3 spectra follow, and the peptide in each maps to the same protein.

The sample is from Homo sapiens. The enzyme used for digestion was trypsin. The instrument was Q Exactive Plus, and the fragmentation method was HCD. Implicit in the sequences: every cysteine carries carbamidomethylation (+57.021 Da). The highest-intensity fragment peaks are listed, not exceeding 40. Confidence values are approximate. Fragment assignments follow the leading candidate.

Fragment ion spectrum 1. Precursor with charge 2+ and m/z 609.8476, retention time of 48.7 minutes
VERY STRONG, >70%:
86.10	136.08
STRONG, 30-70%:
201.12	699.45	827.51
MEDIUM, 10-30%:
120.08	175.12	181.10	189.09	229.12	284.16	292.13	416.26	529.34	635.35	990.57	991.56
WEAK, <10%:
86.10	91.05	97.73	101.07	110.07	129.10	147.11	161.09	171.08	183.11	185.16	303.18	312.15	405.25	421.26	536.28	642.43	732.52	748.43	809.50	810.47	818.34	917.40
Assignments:
  175.12 y1
  303.18 y2
  416.26 y3
  529.34 y4
  642.43 y5
  699.45 y6
  827.51 y7
  990.57 y8
  229.12 b2
  810.47 y7-NH3
  201.12 a2
  292.13 int. YQ
  86.10 imm L/I
  101.07 imm Q
  136.08 imm Y
Proposed sequence: DLYQGLLLQR
Certainty: almost certain

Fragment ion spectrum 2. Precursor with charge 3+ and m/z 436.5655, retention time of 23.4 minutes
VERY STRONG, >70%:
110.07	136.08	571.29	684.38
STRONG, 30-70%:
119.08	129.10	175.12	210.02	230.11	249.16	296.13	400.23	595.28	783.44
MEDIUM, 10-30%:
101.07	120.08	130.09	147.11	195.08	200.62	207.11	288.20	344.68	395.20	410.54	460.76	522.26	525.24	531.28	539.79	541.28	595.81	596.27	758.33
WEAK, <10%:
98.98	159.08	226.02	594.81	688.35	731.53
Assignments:
  175.12 y1
  400.23 y3
  200.62 y3 2+
  571.29 y5
  684.38 y6
  783.44 y7
  460.76 y8 2+
  539.79 y10 2+
  230.11 b2
  525.24 b5
  531.28 y10-NH3 2+
  594.81 y11-H2O 2+
  159.08 int. TG
  296.13 int. TGH
  395.20 int. TGHV
  101.07 imm Q
  110.07 imm H
Proposed sequence: TQTGHVLGNPQR
Certainty: almost certain

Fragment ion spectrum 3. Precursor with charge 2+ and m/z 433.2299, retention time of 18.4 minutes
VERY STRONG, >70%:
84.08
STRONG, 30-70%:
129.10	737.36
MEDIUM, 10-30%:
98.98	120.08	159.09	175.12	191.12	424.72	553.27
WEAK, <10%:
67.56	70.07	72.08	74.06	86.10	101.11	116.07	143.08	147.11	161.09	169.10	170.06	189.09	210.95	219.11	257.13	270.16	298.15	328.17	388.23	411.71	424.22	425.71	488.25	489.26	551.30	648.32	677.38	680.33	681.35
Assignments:
  175.12 y1
  388.23 y3
  551.30 y4
  680.33 y5
  737.36 y6
  169.10 b2-NH3
  101.11 a1
  424.22 p-H2O 2+
  424.72 p-NH3 2+
  72.08 imm V
  84.08 imm K-NH3
Proposed sequence: KGEYVNR
Certainty: almost certain

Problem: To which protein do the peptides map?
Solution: E3 ubiquitin-protein ligase RNF213 (RNF213, Q63HN8).